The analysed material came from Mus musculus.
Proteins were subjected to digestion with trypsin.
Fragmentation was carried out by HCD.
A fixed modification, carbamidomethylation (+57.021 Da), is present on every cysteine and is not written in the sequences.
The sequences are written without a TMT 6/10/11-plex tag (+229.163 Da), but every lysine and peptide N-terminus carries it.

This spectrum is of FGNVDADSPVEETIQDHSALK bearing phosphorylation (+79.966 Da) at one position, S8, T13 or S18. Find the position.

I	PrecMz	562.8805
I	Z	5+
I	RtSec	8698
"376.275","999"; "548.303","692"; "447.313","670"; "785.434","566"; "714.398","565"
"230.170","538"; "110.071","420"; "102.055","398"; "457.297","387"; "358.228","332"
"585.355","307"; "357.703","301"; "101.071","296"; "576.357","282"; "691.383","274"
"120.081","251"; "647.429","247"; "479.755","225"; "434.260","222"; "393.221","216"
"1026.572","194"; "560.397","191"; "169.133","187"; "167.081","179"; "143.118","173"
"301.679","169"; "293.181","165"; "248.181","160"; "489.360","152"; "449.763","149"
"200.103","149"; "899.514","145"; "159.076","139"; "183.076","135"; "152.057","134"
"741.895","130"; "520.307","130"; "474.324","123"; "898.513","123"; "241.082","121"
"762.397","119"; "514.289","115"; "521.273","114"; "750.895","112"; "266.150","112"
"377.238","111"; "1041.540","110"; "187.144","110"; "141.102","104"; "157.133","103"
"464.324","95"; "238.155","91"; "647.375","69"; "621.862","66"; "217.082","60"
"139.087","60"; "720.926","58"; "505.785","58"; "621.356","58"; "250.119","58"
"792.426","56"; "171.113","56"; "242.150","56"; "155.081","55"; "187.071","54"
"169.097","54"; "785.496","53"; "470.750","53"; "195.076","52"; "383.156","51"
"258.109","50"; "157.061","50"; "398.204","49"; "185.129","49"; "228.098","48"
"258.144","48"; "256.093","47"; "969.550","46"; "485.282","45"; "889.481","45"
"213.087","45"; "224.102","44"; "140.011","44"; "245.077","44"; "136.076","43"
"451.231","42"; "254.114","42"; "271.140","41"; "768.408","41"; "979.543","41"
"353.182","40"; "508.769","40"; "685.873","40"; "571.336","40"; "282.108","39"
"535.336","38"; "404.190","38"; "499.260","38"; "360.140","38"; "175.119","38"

For y9^2 at 621.356 and y10^2 at 685.873, S8 gives a match and placement on T13 gives none. Localization to S8 is in line with y7^2 at 514.289, y4 at 647.429 and y6 at 899.514; localization to S18 is not. Result: site S8, FGNVDADS[+79.9663]PVEETIQDHSALK.

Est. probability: 99%
Annotation: Q immonium 101.07, E immonium 102.06, H immonium 110.07, F immonium 120.08, intact tag 230.17, internal GNV 271.14, internal EET 360.14, y1 376.28, b1 377.24, b2 434.26, y2 489.36, y7^2 514.29, a3 520.31, b3 548.30, y3 560.40, y9^2 621.36, y9^2 13C 621.86, b4 647.38, y4 647.43, y10^2 685.87, b5 762.40, y6 899.51